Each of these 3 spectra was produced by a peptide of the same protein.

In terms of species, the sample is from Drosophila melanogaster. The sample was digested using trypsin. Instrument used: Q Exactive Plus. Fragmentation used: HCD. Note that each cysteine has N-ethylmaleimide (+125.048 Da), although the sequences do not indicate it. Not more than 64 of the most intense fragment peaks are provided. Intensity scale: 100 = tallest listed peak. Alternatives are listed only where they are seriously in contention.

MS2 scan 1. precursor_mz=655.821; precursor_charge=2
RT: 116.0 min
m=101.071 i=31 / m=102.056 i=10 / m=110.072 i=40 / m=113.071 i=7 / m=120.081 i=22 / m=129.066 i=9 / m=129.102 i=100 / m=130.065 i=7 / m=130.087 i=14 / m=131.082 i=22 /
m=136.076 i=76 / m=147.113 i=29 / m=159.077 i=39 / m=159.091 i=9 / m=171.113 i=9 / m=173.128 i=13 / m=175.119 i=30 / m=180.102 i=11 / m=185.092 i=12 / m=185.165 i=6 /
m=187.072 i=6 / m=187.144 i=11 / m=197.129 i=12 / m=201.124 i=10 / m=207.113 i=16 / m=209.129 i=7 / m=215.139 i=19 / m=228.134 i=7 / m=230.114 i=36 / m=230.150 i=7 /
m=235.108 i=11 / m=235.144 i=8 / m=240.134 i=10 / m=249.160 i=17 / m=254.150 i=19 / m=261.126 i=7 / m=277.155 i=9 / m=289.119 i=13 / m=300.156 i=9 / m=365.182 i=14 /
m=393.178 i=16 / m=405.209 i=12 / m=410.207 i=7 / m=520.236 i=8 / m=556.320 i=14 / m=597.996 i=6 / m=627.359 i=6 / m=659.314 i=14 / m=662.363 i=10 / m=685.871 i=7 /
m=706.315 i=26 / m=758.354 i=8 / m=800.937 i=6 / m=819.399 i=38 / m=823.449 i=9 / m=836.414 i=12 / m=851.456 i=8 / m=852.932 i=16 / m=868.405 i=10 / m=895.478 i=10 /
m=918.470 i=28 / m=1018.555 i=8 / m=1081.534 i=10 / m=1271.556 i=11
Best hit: SAAYVIWDNGSK
Posterior probability: 99%
Marked peaks: y1-H2O (129.102), y1-NH3 (130.087), a2 (131.082), imm(Y) (136.076), y1 (147.113), b2 (159.077), imm(W) (159.091), b3 (230.114), a4 (365.182), b4 (393.178), y4 (405.209), y7^2 (410.207), y5 (520.236), y6 (706.315), y7 (819.399), y8 (918.470), y9 (1081.534)

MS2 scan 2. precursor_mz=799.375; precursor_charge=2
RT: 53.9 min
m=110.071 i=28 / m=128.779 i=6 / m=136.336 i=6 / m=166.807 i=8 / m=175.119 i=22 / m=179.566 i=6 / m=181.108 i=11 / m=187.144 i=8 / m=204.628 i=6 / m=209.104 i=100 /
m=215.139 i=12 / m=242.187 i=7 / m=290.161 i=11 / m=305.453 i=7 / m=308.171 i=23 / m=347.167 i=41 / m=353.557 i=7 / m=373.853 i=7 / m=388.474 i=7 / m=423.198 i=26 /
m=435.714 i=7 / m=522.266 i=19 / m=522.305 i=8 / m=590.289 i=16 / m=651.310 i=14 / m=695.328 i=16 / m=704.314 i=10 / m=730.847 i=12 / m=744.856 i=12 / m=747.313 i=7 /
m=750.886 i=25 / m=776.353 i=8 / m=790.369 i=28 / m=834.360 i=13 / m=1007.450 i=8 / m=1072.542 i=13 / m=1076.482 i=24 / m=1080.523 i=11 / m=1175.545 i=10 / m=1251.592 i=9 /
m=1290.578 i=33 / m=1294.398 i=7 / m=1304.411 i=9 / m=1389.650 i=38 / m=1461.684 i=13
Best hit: HAVDVEIEDKDGDR
Posterior probability: 99%
Marked peaks: imm(H) (110.071), y1 (175.119), a2 (181.108), b2 (209.104), b3-H2O (290.161), b3 (308.171), y3 (347.167), b4 (423.198), b5 (522.266), y5 (590.289), b6 (651.310), y12^2 (695.328), y13^2 (730.847), prec-H2O^2 (790.369), y7 (834.360), y9 (1076.482), y10 (1175.545), b11 (1251.592), y11 (1290.578), y12 (1389.650)

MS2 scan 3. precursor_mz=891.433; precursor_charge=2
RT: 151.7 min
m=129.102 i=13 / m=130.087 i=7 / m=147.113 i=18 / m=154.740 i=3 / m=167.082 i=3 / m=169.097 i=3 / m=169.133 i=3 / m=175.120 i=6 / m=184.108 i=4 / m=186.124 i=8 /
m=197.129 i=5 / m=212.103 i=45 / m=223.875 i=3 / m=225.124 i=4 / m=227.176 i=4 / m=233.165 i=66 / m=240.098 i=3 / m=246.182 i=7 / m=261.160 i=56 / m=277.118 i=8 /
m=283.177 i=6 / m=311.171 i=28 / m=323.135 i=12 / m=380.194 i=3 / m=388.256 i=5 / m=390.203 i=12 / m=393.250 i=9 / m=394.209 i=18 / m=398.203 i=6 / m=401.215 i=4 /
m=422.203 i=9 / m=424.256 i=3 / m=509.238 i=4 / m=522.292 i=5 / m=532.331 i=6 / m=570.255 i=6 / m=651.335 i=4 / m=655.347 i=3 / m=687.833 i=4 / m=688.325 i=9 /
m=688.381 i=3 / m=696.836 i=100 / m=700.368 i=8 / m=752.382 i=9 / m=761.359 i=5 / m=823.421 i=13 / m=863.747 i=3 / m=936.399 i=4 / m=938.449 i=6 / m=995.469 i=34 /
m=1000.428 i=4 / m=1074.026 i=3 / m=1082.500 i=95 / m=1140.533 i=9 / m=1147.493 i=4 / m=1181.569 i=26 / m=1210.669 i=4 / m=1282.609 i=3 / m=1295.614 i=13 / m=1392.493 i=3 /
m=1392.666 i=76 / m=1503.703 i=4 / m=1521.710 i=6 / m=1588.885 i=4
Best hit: LFEPNVSGDATEEFVK
Posterior probability: 99%
Marked peaks: y1-H2O (129.102), y1-NH3 (130.087), y1 (147.113), internal PN-CO (184.108), internal PN (212.103), a2 (233.165), y2 (246.182), b2 (261.160), internal FE (277.118), internal PNV (311.171), b3 (390.203), y3 (393.250), internal PNVS (398.203), y4 (522.292), internal PNVSGD (570.255), y5 (651.335), y13-H2O^2 (687.833), y13-NH3^2 (688.325), y13^2 (696.836), b6 (700.368), y6 (752.382), y14^2 (761.359), y7 (823.421), y8 (938.449), y9 (995.469), y10 (1082.500), y11 (1181.569), y12 (1295.614), y13 (1392.666), y14-H2O (1503.703), y14 (1521.710)

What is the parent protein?
E3 ubiquitin-protein ligase mind-bomb (mib1, Q9VUX2).

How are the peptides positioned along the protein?
SAAYVIWDNGSK (285-296), LFEPNVSGDATEEFVK (512-527), HAVDVEIEDKDGDR (590-603).

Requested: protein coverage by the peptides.
42 of 1226 residues; coverage 3%.